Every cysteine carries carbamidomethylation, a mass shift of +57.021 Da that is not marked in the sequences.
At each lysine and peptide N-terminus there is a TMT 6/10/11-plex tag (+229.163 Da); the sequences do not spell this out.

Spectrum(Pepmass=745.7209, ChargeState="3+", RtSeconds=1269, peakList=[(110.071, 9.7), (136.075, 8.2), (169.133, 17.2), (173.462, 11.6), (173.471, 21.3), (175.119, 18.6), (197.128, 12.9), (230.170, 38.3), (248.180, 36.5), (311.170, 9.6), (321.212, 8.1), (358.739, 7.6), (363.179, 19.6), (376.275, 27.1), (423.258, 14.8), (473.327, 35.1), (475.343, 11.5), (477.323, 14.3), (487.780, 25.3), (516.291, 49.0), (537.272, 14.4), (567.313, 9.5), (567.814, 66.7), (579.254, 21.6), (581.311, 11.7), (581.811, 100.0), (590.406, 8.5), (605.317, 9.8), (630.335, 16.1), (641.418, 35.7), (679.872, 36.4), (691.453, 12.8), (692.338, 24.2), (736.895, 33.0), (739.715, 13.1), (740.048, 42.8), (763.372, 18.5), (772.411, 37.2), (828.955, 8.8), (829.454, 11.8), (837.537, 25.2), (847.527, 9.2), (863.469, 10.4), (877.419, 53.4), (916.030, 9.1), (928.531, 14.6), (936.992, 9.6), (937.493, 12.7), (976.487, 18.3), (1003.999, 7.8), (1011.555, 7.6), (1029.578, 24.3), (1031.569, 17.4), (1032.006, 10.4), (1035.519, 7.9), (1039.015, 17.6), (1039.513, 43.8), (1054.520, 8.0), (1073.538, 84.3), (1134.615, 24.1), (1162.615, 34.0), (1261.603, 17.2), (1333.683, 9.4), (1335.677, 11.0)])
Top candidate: KEEEGMPVNALSEMGR
How sure: very strong, 99%
Elemental formula: C88[13C]8H161N23[15N]2O31S2
Theoretical neutral mass: 2234.1441 Da
Mass error: -1.4 ppm
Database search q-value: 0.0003
Source protein: Putative ABC transporter protein (CTHT_0039540, G0S4B1)
Position in protein: 306-321
Order taken from the database: K1-E2, S12-E13, M14-G15
Fragment ions:
169.133: int(PV-28)
175.119: y1
197.128: int(PV)
230.170: tag ion
311.170: int(PVN)
358.739: b2^2+
363.179: y3
423.258: b3^2+
487.780: b4^2+
516.291: b5^2+
537.272: y10^2+
579.254: y5
581.811: b6^2+
630.335: b7^2+
679.872: b8^2+
692.338: y6
736.895: b9^2+
739.715: precursor-18^3+
740.048: precursor-17^3+
763.372: y7
772.411: b10^2+
828.955: b11^2+
829.454: b11^2+ isotope
863.469: b12-18^2+
877.419: y8
936.992: b13^2+
937.493: b13^2+ isotope
976.487: y9
1031.569: b5
1073.538: y10
1134.615: a6
1162.615: b6
1261.603: y12
Probably mixed in: GVVEVSGATPSSVPVPAPK/3 at m/z 746.10, with y1 376.275, y2 473.327, y4 641.418, y6 837.537, b8 928.531, b9 1029.578

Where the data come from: Sample organism: Thermochaetoides thermophila. Protein digestion was performed with trypsin. Fragment spectra were generated by HCD and measured on Q Exactive Plus.